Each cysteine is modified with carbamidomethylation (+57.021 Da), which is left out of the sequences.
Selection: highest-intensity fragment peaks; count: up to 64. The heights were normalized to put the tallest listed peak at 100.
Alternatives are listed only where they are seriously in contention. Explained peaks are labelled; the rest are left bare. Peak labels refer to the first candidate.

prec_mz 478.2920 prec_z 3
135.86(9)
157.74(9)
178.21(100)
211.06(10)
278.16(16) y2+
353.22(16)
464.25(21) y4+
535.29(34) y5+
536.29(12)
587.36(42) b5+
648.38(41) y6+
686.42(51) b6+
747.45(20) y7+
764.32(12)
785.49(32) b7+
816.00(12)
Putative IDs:
1) KPITFVVLASVMK | near certain
Calculated monoisotopic mass: 1431.8523 Da
Precursor error: +1.3 ppm
Backbone bonds with an ion: 6 of 12
Species: Homo sapiens
Measured neutral mass: 1431.854 Da

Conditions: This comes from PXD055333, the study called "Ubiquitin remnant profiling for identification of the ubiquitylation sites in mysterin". Sample: Homo sapiens. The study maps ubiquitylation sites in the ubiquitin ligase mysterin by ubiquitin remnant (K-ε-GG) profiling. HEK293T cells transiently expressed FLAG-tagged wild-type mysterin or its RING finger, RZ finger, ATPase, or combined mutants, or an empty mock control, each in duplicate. Experimental condition: strain: HEK293T; material: cells; genotype: mysterin RING finger mutant (H4014N) overexpression; extract: K-ε-GG ubiquitin remnant peptide enrichment. The digest was prepared with trypsin. Run on Orbitrap Fusion Lumos, fragmented with HCD.